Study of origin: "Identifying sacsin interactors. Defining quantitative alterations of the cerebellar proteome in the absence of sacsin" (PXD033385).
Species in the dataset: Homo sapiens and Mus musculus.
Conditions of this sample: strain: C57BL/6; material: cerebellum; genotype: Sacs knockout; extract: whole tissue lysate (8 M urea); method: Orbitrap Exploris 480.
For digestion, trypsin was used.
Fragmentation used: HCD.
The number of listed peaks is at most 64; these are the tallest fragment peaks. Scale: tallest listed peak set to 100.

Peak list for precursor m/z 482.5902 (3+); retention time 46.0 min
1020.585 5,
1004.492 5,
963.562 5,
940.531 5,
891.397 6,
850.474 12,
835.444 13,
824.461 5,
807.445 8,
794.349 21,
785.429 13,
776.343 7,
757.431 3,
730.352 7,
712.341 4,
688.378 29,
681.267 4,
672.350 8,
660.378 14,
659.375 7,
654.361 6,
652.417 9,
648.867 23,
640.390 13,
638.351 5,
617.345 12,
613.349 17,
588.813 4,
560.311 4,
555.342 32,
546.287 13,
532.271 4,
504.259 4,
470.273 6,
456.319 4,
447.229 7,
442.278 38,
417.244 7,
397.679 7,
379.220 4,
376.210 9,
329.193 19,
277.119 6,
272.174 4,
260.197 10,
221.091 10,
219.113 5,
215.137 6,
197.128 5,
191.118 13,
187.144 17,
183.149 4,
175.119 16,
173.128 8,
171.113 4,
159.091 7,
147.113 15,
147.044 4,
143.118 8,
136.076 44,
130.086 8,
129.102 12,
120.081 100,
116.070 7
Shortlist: {"LM[Oxidation]RFDDPLLGPR": "near certain, 99%"}
Mods: oxidation on M2
Formula: C64H104N18O18S
Monoisotopic mass: 1444.7497 Da
Error: -0.6 ppm
Share of listed intensity explained: 34%
Bond coverage: 6 of 11
Precursor neutral mass: 1444.749 Da
Peak assignments:
1020.585 5 [?],
1004.492 5 [b_8],
963.562 5 [?],
940.531 5 [?],
891.397 6 [b_7],
850.474 12 [?],
835.444 13 [?],
824.461 5 [?],
807.445 8 [?],
794.349 21 [b_6],
785.429 13 [?],
776.343 7 [b_6-H2O],
757.431 3 [?],
730.352 7 [b_6-CH4SO],
712.341 4 [?],
688.378 29 [?],
681.267 4 [?],
672.350 8 [?],
660.378 14 [?],
659.375 7 [?],
654.361 6 [?],
652.417 9 [y_6],
648.867 23 [?],
640.390 13 [?],
638.351 5 [?],
617.345 12 [?],
613.349 17 [?],
588.813 4 [?],
560.311 4 [?],
555.342 32 [?],
546.287 13 [b_4-H2O],
532.271 4 [?],
504.259 4 [?],
470.273 6 [?],
456.319 4 [?],
447.229 7 [?],
442.278 38 [y_4],
417.244 7 [?],
397.679 7 [b_6++],
379.220 4 [?],
376.210 9 [?],
329.193 19 [y_3],
277.119 6 [?],
272.174 4 [y_2],
260.197 10 [?],
221.091 10 [?],
219.113 5 [?],
215.137 6 [?],
197.128 5 [b_2-CH4SO],
191.118 13 [?],
187.144 17 [?],
183.149 4 [?],
175.119 16 [y_1],
173.128 8 [?],
171.113 4 [?],
159.091 7 [?],
147.113 15 [?],
147.044 4 [?],
143.118 8 [?],
136.076 44 [?],
130.086 8 [?],
129.102 12 [?],
120.081 100 [imm. F],
116.070 7 [?]